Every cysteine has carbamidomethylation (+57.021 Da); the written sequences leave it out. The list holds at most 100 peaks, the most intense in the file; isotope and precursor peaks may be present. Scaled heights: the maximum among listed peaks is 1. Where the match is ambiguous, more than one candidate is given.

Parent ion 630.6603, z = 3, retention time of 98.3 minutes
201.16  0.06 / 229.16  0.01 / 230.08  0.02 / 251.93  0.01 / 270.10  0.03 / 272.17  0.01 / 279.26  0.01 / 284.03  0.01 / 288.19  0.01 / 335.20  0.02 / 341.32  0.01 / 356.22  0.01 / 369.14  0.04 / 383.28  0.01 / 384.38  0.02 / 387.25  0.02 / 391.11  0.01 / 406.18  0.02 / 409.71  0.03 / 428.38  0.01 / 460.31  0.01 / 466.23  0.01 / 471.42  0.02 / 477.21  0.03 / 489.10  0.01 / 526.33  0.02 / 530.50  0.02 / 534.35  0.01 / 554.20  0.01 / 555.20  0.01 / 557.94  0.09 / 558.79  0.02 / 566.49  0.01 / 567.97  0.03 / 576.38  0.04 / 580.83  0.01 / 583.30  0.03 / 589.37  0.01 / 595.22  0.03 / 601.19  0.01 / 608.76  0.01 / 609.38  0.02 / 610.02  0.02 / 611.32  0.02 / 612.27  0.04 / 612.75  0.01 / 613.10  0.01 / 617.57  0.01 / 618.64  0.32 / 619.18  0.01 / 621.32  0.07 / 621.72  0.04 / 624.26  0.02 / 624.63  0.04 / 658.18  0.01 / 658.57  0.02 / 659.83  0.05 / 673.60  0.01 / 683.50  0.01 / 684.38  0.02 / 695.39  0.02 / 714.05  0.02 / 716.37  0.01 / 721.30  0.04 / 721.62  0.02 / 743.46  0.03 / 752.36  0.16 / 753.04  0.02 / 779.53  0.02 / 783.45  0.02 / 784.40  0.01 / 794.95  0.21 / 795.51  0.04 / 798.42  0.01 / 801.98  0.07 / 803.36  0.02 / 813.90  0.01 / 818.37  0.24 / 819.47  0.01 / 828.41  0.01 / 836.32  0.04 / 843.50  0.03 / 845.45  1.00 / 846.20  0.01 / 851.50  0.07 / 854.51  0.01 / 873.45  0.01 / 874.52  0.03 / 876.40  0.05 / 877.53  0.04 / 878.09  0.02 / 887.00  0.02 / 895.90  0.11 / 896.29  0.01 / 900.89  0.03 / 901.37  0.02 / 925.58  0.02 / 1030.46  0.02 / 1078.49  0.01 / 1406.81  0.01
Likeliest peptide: VTSVNAELGEFGGVFVHK (very strong, 99%)
Molecular formula: C86H132N22O26 | Mass error: -4.9 ppm | Share of listed intensity explained: 47% | Bond coverage: 8 of 17 | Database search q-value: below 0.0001 | Source protein: Uncharacterized protein (AB1Y20_017967, A0AB34JM48) | Species: Prymnesium parvum | Residues whose order the peaks leave open: L8-F11, G12-K18
What each peak is: 845.45 [y(16)^2]; 794.95 [b(16)-H2O^2]; 752.36 [y(14)^2]; 895.90 [y(17)^2]; 557.94 [y(16)-H2O^3]; 801.98 [y(15)^2]; 201.16 [b(2)]; 659.83 [y(12)^2]; 369.14 [b(4)-H2O]; 612.27 [y(5)-NH3]; 270.10 [b(3)-H2O]; 743.46 [y(7)]; 595.22 [y(11)^2]; 695.39 [y(13)^2]; 887.00 [y(17)-H2O^2]; 684.38 [b(7)-NH3]

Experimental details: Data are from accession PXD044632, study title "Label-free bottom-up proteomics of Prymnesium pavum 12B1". The origin of the sample is Prymnesium parvum. Protease: trypsin. Measured on Orbitrap Fusion (CID). Low-resolution MS/MS; allow 0.5 m/z on fragment masses.